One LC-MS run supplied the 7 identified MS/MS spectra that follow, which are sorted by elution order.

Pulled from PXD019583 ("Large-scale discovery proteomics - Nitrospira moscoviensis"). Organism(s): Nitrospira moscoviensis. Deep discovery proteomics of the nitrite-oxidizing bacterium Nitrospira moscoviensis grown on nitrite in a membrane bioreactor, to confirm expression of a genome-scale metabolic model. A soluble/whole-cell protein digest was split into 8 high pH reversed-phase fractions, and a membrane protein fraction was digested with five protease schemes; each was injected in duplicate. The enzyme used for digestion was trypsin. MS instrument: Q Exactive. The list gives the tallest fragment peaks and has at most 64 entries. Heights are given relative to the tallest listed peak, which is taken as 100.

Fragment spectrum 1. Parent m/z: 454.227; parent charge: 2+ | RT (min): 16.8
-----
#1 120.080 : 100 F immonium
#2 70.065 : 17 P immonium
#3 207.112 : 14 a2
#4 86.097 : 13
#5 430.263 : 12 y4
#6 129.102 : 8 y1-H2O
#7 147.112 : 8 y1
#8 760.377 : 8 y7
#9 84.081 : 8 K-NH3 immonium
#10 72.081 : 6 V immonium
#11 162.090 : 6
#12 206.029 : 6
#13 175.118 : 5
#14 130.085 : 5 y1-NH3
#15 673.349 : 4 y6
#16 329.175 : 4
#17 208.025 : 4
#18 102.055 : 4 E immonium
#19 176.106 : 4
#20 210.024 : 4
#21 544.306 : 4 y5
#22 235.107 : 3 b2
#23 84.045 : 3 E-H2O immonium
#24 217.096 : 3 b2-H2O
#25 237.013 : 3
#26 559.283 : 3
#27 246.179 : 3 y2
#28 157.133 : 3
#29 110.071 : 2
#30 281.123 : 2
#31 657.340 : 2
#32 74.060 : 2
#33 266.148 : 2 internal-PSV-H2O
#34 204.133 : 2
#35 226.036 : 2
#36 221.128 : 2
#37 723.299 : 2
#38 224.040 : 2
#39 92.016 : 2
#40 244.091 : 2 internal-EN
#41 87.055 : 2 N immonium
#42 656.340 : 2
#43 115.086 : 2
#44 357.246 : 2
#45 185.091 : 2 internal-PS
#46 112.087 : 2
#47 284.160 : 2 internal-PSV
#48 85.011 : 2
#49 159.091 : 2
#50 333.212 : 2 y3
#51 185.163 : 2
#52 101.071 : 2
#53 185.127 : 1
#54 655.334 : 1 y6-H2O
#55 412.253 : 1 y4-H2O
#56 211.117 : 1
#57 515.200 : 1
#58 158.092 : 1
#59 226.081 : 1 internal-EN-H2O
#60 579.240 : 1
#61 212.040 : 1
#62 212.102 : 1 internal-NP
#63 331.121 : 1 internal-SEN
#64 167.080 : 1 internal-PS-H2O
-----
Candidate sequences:
  FSENPSVK: 0.99
Formula: C40H62N10O14
Calculated monoisotopic mass: 906.4447 Da
Taxon: Nitrospira moscoviensis
Measured neutral mass: 906.439 Da
Residues whose order the peaks leave open: none

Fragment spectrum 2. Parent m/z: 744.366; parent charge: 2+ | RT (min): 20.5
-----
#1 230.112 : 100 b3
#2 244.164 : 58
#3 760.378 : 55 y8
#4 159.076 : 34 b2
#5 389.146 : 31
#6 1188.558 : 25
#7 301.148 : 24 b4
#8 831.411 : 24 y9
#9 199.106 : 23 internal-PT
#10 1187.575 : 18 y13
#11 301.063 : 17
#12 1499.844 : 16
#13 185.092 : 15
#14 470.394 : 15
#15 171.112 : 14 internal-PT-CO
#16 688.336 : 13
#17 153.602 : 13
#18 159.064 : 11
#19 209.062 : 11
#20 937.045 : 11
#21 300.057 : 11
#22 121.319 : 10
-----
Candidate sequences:
  SAAAPTSAAPATDAASK: 0.90
Formula: C61H102N18O25
Calculated monoisotopic mass: 1486.7264 Da
Taxon: Nitrospira moscoviensis
Measured neutral mass: 1486.717 Da
Residues whose order the peaks leave open: S1-A2, P5-A8, P10-K17

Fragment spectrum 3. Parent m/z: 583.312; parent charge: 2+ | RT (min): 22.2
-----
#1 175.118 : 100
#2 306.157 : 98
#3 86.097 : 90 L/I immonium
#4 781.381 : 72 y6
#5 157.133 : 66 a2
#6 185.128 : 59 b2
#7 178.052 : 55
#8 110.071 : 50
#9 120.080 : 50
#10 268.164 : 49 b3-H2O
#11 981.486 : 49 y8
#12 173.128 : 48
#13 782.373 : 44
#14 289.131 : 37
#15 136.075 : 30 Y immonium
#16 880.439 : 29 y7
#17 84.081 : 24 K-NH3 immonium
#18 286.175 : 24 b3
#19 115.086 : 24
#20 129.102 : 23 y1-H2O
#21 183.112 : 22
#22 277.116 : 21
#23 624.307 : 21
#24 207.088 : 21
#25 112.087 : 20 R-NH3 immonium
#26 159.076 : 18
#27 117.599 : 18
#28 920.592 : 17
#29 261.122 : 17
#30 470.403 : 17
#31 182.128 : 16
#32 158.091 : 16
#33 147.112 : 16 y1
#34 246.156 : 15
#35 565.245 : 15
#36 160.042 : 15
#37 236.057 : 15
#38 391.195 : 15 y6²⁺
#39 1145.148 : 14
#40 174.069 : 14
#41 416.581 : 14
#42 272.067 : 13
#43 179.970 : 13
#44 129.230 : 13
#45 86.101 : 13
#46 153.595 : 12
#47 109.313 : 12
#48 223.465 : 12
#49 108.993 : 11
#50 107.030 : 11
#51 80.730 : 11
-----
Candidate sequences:
  ALTVAEDRYK: 0.90
Formula: C51H84N14O17
Calculated monoisotopic mass: 1164.6139 Da
Taxon: Nitrospira moscoviensis
Measured neutral mass: 1164.609 Da
Residues whose order the peaks leave open: A1-L2, A5-Y9

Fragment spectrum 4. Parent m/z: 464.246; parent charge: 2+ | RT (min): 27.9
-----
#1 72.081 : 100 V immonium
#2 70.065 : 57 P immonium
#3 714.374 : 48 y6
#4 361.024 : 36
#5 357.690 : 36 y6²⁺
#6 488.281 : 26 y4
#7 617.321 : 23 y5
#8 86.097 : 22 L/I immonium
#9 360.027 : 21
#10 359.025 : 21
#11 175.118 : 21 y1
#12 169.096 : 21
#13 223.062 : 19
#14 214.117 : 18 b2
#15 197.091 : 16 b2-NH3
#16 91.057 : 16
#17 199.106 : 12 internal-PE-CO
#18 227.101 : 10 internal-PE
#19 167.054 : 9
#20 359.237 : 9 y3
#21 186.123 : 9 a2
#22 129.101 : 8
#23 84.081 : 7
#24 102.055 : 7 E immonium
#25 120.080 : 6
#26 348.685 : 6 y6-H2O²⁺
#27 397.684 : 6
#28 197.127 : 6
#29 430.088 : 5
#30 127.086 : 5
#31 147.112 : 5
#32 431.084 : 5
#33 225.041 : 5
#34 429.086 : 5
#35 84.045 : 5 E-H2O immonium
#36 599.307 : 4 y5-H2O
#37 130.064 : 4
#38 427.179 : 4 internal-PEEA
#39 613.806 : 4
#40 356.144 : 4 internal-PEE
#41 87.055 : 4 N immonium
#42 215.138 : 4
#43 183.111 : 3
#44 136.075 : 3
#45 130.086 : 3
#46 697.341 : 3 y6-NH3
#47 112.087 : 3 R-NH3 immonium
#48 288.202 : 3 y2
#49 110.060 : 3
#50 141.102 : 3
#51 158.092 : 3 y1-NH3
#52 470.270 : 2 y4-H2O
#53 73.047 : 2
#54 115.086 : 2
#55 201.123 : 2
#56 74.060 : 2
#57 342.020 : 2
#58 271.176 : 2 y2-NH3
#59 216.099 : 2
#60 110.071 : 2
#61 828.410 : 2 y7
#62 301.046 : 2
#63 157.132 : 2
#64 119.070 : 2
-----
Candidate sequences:
  VNPEEALR: 0.99
Formula: C39H66N12O14
Calculated monoisotopic mass: 926.4821 Da
Taxon: Nitrospira moscoviensis
Measured neutral mass: 926.477 Da
Residues whose order the peaks leave open: none

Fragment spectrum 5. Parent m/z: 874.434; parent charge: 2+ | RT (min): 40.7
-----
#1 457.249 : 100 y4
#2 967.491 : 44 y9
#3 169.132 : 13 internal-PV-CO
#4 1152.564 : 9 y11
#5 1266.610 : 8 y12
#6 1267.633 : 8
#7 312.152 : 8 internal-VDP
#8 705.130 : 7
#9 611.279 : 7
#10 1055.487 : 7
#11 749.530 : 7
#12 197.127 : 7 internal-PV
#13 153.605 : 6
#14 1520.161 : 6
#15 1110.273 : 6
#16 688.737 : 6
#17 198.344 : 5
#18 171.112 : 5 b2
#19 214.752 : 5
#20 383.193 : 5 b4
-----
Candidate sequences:
  AVDPVNGQPLANDPGQR: 0.90
Formula: C73H118N24O26
Calculated monoisotopic mass: 1746.8649 Da
Taxon: Nitrospira moscoviensis
Measured neutral mass: 1746.853 Da
Residues whose order the peaks leave open: A1-V2, D3-P4, G7-Q8, P9-D13, P14-R17

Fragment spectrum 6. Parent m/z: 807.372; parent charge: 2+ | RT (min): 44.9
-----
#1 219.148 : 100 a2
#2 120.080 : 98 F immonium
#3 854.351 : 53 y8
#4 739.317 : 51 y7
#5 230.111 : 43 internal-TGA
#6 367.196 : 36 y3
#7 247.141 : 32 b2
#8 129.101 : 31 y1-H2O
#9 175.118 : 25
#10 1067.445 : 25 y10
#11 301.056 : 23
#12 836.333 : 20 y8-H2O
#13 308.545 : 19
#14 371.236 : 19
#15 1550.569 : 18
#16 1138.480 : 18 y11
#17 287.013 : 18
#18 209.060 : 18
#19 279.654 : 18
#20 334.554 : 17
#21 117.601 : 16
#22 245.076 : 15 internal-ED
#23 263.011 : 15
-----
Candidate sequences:
  FVTGAANVDGAEDGYK: 0.90
Formula: C70H104N18O26
Calculated monoisotopic mass: 1612.7369 Da
Taxon: Nitrospira moscoviensis
Measured neutral mass: 1612.729 Da
Residues whose order the peaks leave open: F1-V2, T3-A5, N7-V8, G10-D13, G14-K16

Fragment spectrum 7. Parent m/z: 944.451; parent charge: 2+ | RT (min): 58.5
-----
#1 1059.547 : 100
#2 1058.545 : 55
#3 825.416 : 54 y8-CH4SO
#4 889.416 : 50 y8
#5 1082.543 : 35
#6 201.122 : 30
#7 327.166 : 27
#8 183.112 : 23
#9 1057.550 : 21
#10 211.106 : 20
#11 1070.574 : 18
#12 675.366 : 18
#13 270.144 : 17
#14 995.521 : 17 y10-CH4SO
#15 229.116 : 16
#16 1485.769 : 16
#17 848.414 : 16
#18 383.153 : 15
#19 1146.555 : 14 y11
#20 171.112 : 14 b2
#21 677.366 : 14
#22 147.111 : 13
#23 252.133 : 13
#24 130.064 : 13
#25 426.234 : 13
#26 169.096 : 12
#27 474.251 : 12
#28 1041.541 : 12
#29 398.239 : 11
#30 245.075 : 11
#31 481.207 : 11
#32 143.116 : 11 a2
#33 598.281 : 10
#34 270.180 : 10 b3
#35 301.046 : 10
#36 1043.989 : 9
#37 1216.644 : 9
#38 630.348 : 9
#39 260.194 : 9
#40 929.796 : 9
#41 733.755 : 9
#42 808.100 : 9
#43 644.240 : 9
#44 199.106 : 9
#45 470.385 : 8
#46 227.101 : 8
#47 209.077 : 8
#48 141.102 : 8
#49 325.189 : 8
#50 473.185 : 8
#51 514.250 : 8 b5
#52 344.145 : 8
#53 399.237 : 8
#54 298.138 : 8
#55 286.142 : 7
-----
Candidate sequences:
  AVVEDEVSGLPEAAQM[Oxidation]AR: 0.90
Formula: C78H130N22O30S
Calculated monoisotopic mass: 1886.9044 Da
Taxon: Nitrospira moscoviensis
Measured neutral mass: 1886.887 Da
Residues whose order the peaks leave open: A1-V2, E4-D5, E6-V7, S8-L10, P11-R18